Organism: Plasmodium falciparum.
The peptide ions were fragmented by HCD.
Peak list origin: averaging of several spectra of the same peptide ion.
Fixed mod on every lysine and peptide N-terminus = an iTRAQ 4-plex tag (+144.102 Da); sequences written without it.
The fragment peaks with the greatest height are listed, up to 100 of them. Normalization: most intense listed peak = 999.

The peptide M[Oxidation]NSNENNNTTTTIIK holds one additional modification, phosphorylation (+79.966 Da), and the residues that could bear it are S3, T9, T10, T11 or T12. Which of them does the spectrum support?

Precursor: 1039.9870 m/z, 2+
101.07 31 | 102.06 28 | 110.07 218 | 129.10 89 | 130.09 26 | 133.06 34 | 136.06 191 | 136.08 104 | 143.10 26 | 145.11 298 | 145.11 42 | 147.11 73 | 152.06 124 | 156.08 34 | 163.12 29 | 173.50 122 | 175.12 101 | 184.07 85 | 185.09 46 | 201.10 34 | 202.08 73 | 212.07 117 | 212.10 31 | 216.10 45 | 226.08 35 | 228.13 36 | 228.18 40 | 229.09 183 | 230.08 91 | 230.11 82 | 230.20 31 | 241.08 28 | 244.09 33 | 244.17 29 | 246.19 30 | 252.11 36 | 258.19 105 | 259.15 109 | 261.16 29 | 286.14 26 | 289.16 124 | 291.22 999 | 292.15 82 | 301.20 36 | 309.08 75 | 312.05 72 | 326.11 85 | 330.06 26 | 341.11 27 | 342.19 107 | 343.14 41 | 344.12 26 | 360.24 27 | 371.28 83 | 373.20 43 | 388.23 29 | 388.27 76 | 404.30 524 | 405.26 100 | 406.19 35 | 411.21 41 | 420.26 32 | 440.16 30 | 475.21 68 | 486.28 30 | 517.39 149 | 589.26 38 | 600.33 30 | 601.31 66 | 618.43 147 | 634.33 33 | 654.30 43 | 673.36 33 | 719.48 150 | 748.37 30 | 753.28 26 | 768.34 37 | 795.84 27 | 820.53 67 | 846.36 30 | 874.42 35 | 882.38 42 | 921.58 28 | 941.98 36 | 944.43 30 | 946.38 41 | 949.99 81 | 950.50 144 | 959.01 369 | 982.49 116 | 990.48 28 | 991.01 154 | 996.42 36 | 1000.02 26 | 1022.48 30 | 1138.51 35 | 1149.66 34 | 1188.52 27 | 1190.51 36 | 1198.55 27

The site is S3: M[Oxidation]NS[Phospho]NENNNTTTTIIK. Localization to S3 is in line with y7 at 921.58 and y9 at 1149.66; localization to T9 is not. It is S3, and not T10, that fits y6 at 820.53, y7 at 921.58 and y9 at 1149.66. The site that agrees with y5 at 719.48, y6 at 820.53 and y9 at 1149.66 is S3 and not T11.

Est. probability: 0.99
Peak assignments:
- y1, 291.22
- y2, 404.30
- y3, 517.39
- y4, 618.43
- y5, 719.48
- y6, 820.53
- y7, 921.58
- y9, 1149.66
- b1, 292.15
- b2, 406.19
- b2-CH4SO, 342.19
- b3-H3PO4, 475.21
- b4-H3PO4, 589.26
- b7-H3PO4, 946.38
- precursor-H3PO4++, 991.01
- int. NNN, 343.14
- imm. E, 102.06
- tag ion, 145.11